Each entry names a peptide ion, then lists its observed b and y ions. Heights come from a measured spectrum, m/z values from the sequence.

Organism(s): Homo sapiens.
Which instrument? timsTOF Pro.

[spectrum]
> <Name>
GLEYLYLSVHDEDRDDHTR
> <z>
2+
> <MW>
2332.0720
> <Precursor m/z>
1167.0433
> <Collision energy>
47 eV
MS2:
[413.226,100] "y3"
[1043.450,93] "y8"
[1175.609,47] "b10"
[799.381,45] "y6"
[528.253,40] "y4"

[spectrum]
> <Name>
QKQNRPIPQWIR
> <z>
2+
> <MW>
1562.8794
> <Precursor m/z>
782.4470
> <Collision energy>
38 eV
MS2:
[1389.775,100] "b11"
[699.394,91] "y5"
[1276.691,66] "b10"
[865.500,65] "b7"
[812.478,48] "y6"
[752.416,46] "b6"
[602.341,35] "y4"
[655.363,22] "b5"
[909.531,18] "y7"
[385.219,17] "b3"

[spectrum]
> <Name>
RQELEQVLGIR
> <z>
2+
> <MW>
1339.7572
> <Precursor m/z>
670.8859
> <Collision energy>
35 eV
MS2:
[414.210,100] "b3"
[656.336,89] "b5"
[345.224,86] "y3"
[285.167,84] "b2"
[557.377,81] "y5"
[784.395,80] "b6"
[927.562,70] "y8"
[996.547,70] "b8"
[1166.653,58] "b10"
[1056.605,57] "y9"
[288.203,53] "y2"
[685.436,51] "y6"
[527.294,46] "b4"
[883.463,36] "b7"
[458.309,28] "y4"
[1184.663,15] "y10"
[1053.569,14] "b9"

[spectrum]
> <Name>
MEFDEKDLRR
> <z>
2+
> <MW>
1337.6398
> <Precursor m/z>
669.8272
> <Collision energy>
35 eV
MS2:
[444.304,100] "y3"
[652.228,98] "b5"
[559.331,54] "y4"
[931.496,37] "y7"
[687.426,35] "y5"
[816.469,34] "y6"
[1164.535,34] "b9"
[895.350,29] "b7"
[780.323,27] "b6"
[261.090,23] "b2"
[523.186,12] "b4"

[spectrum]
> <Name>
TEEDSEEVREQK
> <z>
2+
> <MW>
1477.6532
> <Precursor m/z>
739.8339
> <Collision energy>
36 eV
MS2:
[560.315,100] "y4"
[231.098,54] "b2"
[475.167,54] "b4"
[275.171,46] "y2"
[659.383,40] "y5"
[1004.501,38] "y8"
[1119.528,38] "y9"
[404.214,37] "y3"
[360.140,36] "b3"
[1204.496,29] "b10"
[1248.570,27] "y10"
[562.199,20] "b5"
[1332.555,18] "b11"
[917.469,11] "y7"
[1075.454,11] "b9"
[788.426,10] "y6"

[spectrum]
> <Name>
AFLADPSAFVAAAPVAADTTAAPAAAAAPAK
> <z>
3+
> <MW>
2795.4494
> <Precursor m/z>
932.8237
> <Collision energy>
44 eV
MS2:
[315.203,100] "y3"
[1019.520,95] "b10"
[613.822,78] "y14++"
[599.351,75] "y7"
[920.451,75] "b9"
[386.240,68] "y4"
[889.476,60] "y21++"
[518.261,57] "b5"
[615.314,57] "b6"
[1010.563,52] "y12"
[838.478,48] "y10"
[1048.063,32] "y24++"
[218.150,31] "y2"
[1111.611,31] "y13"
[332.197,30] "b3"
[702.346,30] "b7"
[1226.638,30] "y14"
[939.010,29] "y22++"
[1197.619,27] "y27++"
[457.277,13] "y5"
[909.515,13] "y11"
[1090.557,13] "b11"
[1140.105,13] "y26++"

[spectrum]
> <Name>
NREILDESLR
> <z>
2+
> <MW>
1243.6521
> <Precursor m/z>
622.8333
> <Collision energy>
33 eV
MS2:
[504.278,100] "y4"
[845.473,81] "y7"
[741.389,78] "b6"
[375.235,47] "y3"
[732.389,46] "y6"
[870.432,42] "b7"
[619.305,28] "y5"
[271.151,25] "b2"
[513.278,23] "b4"
[626.362,21] "b5"
[974.515,20] "y8"
[1130.616,14] "y9"
[957.464,11] "b8"
[1070.548,11] "b9"
[400.194,10] "b3"
[288.203,5] "y2"

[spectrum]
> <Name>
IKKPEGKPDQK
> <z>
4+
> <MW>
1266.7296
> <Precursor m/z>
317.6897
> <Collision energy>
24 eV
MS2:
[390.198,100] "y3"
[487.251,95] "y4"
[234.171,62] "b4++"
[449.735,62] "y8++"
[327.203,59] "b6++"
[801.410,49] "y7"
[275.171,28] "y2"
[672.367,25] "y6"

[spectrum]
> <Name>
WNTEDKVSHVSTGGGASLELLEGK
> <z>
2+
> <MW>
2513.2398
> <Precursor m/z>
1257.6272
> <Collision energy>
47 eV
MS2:
[801.472,100] "y7"
[646.247,99] "b5"
[402.177,93] "b3"
[688.388,84] "y6"
[559.345,71] "y5"
[960.442,69] "b8"
[446.261,59] "y4"
[1097.501,59] "b9"
[333.177,56] "y3"
[1073.584,50] "y11"
[774.342,37] "b6"
[873.410,35] "b7"
[959.541,16] "y9"
[1196.569,15] "b10"

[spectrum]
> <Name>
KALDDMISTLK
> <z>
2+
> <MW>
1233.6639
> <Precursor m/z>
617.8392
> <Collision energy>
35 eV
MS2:
[674.318,100] "b6"
[561.361,78] "y5"
[922.455,65] "y8"
[260.197,64] "y2"
[200.139,62] "b2"
[543.277,57] "b5"
[448.277,55] "y4"
[807.428,54] "y7"
[313.223,52] "b3"
[1035.539,49] "y9"
[361.245,39] "y3"
[692.401,38] "y6"
[1088.566,37] "b10"
[428.250,31] "b4"
[874.434,31] "b8"
[975.482,28] "b9"
[1106.576,20] "y10"
[787.402,10] "b7"

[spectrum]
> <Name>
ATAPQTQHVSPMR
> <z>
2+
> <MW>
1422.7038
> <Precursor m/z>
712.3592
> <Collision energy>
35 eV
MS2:
[490.244,100] "y4"
[589.313,51] "y5"
[403.212,50] "y3"
[726.372,45] "y6"
[698.347,35] "b7"
[1180.589,28] "y10"
[854.430,26] "y7"
[955.478,25] "y8"
[835.406,21] "b8"
[244.129,21] "b3"
[341.182,19] "b4"
[934.474,17] "b9"
[1118.559,16] "b11"
[1021.506,15] "b10"
[1083.536,15] "y9"
[469.241,15] "b5"
[306.159,8] "y2"
[570.288,7] "b6"
[1251.626,4] "y11"

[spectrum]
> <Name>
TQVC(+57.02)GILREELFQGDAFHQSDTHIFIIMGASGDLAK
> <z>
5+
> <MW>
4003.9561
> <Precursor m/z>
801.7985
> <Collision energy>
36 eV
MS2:
[962.498,100] "y10"
[849.413,79] "y9"
[1075.582,53] "y11"
[718.373,49] "y8"
[503.282,40] "y5"
[446.261,34] "y4"
[1187.578,32] "y22++"
[661.352,21] "y7"